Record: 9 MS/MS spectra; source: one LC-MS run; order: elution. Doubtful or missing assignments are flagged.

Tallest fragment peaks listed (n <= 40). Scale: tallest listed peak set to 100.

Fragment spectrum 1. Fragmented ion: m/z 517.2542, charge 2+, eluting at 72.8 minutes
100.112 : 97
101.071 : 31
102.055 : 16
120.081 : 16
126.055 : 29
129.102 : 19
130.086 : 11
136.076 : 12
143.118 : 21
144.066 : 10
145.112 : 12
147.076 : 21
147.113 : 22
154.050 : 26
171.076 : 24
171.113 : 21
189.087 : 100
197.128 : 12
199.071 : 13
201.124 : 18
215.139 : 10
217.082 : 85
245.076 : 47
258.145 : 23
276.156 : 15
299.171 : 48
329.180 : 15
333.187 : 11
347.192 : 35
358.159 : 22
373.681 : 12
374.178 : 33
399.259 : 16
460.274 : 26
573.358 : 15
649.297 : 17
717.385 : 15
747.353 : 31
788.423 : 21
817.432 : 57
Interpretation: SEDELIAEK (weak); or SEDELLAEK (weak)
These differ only by I and L, which have the same mass.
Ion assignments (first sequence): 102.055 (imm. E), 129.102 (y1-H2O), 130.086 (y1-NH3), 147.113 (y1), 189.087 (a2), 199.071 (b2-H2O), 217.082 (b2), 258.145 (y2-H2O), 276.156 (y2), 329.180 (y3-H2O), 347.192 (y3), 358.159 (internal DEL), 460.274 (y4), 573.358 (y5), 817.432 (y7)

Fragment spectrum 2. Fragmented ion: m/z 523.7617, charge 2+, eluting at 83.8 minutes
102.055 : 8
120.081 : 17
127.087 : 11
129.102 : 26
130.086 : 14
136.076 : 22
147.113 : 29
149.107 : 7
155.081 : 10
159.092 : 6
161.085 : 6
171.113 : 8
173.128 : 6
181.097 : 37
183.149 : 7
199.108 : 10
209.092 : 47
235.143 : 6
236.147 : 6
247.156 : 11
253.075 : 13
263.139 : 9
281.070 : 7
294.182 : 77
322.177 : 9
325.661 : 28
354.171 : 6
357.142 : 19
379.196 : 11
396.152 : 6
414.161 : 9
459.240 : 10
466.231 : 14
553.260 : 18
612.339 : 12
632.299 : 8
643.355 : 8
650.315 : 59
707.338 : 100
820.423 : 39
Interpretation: EPLGPSGDFK (very strong)
From protein: Photosystem II 10 kDa polypeptide, chloroplastic (LOC112282976, A9S1D9)
Taxon: Physcomitrium patens
Ion assignments: 102.055 (a1), 120.081 (imm. F), 127.087 (internal GP-CO), 129.102 (y1-H2O), 130.086 (y1-NH3), 147.113 (y1), 155.081 (internal GP), 171.113 (internal LG), 199.108 (a2), 209.092 (b2-H2O), 294.182 (y2), 322.177 (b3-H2O), 325.661 (y6 2+), 354.171 (y7 2+), 357.142 (internal PSGD), 379.196 (b4-H2O), 459.240 (y9 2+), 466.231 (y4), 553.260 (y5), 632.299 (y6-H2O), 650.315 (y6), 707.338 (y7), 820.423 (y8)

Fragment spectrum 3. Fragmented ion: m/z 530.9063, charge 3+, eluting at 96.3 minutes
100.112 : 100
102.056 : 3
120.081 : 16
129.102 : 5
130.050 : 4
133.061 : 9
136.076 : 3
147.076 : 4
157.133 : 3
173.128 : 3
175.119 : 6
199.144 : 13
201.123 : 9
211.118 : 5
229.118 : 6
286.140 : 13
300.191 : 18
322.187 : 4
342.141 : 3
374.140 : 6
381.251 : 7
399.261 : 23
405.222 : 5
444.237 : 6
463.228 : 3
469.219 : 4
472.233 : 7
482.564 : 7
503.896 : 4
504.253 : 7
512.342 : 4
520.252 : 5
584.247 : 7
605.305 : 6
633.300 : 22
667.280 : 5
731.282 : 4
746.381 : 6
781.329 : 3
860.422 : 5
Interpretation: ARFEELNM[Oxidation]DM[Oxidation]FR (very strong)
Ion assignments: 102.056 (imm. E), 120.081 (imm. F), 175.119 (y1), 211.118 (b2-NH3), 322.187 (y2), 405.222 (y3-CH4SO), 469.219 (y3), 504.253 (b4), 520.252 (y4-CH4SO), 584.247 (y4), 605.305 (a5), 633.300 (b5), 667.280 (y5-CH4SO), 731.282 (y5), 746.381 (b6), 781.329 (y6-CH4SO), 860.422 (b7)

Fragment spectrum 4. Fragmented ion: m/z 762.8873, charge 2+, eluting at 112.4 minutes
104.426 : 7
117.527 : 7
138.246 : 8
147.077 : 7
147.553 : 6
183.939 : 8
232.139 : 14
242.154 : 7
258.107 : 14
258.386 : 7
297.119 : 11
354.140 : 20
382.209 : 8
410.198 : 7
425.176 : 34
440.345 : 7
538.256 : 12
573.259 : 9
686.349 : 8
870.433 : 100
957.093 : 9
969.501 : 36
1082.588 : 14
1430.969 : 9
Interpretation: EQGGAIVPISPEDGR (strong)
From protein: Pyruvate kinase (LOC112289845, A9TCR0)
Taxon: Physcomitrium patens
Ion assignments: 232.139 (y2), 258.107 (b2), 297.119 (b3-H2O), 354.140 (b4-H2O), 425.176 (b5-H2O), 538.256 (b6-H2O), 573.259 (y5), 870.433 (y8), 969.501 (y9), 1082.588 (y10)

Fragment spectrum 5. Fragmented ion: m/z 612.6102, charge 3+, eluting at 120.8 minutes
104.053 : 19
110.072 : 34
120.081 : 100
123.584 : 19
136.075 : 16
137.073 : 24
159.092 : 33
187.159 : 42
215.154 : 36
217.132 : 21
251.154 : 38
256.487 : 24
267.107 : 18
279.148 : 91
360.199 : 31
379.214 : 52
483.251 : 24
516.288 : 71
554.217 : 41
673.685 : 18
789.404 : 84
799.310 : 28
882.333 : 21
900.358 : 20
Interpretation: HETADMNTFSWGVANR (strong)
Ion assignments: 104.053 (imm. M), 110.072 (imm. H), 120.081 (imm. F), 159.092 (imm. W), 267.107 (b2), 360.199 (y3), 516.288 (y5), 554.217 (b5), 789.404 (y7), 799.310 (b7), 882.333 (b8-H2O), 900.358 (b8)

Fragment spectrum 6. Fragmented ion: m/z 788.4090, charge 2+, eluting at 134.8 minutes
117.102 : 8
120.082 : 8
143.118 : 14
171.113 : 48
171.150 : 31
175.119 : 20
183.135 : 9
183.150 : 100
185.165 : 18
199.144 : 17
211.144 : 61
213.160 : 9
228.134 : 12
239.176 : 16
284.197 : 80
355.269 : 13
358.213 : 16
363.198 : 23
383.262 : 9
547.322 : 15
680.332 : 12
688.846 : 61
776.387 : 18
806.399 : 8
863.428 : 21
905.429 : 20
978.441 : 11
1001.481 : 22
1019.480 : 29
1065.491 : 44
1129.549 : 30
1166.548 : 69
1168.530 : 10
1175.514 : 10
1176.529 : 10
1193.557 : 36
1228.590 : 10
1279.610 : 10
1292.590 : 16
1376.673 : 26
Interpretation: VALVQSDGLM[Oxidation]ELER (very strong)
From protein: Peptidase M6-like domain-containing protein (LOC112290453, A0A7I4AJ60)
Taxon: Physcomitrium patens
Ion assignments: 143.118 (a2), 171.113 (b2), 175.119 (y1), 284.197 (b3), 355.269 (a4), 383.262 (b4), 806.399 (y6), 863.428 (y7), 978.441 (y8), 1065.491 (y9), 1129.549 (y10-CH4SO), 1175.514 (y10-H2O), 1176.529 (y10-NH3), 1193.557 (y10), 1292.590 (y11)
Looks chimeric with: VVPIFNENDAISTR/2 at m/z 787.91, with 199.144 (b2), 363.198 (y3), 547.322 (y5), 776.387 (y7), 905.429 (y8), 1019.480 (y9), 1166.548 (y10), 1376.673 (y12)

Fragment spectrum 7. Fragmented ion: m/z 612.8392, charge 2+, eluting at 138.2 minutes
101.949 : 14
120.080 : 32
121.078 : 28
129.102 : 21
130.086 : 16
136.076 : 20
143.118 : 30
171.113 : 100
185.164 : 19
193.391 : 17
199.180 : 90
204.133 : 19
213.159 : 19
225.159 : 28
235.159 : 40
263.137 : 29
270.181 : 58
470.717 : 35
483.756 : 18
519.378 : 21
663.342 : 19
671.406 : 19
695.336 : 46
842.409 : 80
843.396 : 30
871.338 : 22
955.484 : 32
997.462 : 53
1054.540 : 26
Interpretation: VAVIFGYGDVGK (strong)
Ion assignments: 120.080 (imm. F), 129.102 (y1-H2O), 130.086 (y1-NH3), 136.076 (imm. Y), 143.118 (a2), 171.113 (b2), 185.164 (internal VI-CO), 204.133 (y2), 213.159 (internal VI), 270.181 (b3), 695.336 (y7), 842.409 (y8), 955.484 (y9), 1054.540 (y10)

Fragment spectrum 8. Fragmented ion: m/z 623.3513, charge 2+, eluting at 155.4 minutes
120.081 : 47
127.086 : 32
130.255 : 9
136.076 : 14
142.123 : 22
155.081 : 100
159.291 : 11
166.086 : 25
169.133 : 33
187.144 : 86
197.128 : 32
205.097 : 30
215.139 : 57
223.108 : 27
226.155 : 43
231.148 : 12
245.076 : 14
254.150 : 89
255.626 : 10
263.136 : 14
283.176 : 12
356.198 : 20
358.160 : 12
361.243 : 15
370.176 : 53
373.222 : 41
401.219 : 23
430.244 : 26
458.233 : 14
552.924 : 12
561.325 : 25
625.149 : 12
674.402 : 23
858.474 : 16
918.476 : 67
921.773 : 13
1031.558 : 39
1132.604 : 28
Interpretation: ITIDEIAELTK (very strong)
From protein: Ferredoxin-thioredoxin reductase catalytic chain, chloroplastic (LOC112280455, A0A2K1KWD8)
Taxon: Physcomitrium patens
Ion assignments: 187.144 (a2), 197.128 (b2-H2O), 215.139 (b2), 358.160 (internal IDE), 361.243 (y3), 561.325 (y5), 674.402 (y6), 918.476 (y8), 1031.558 (y9), 1132.604 (y10)

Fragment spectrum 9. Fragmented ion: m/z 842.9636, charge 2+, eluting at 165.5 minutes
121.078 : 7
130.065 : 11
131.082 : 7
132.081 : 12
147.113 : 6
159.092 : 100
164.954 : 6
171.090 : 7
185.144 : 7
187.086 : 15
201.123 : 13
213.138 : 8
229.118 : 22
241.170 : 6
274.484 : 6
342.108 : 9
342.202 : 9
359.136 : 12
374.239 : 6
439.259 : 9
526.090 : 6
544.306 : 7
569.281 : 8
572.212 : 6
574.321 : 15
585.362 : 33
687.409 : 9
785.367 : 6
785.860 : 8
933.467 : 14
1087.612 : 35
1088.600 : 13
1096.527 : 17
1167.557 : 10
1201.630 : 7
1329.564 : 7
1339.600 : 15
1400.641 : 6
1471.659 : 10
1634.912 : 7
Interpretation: VEIAANPEYIPDLLK (strong)
From protein: Plant heme peroxidase family profile domain-containing protein (LOC112273502, A0A2K1L8N1)
Taxon: Physcomitrium patens
Ion assignments: 147.113 (y1), 201.123 (a2), 229.118 (b2), 342.202 (b3), 544.306 (y9 2+), 585.362 (y5), 1087.612 (y9), 1201.630 (y10)
Looks chimeric with: SAWGDAYDMLAEQVK/2 at m/z 842.39, with 374.239 (y3), 574.321 (y5), 687.409 (y6), 933.467 (y8)

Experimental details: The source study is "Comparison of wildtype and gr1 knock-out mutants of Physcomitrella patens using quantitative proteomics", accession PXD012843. Sample: Physcomitrium patens. Sample conditions: material: protonema; treatment: high light; time: 1 h; mixed genotypes: wild type background (plastid roGFP2 sensor line) and gr1 knockout. Digestion enzyme: trypsin. Instrument: Q Exactive; fragmentation: HCD.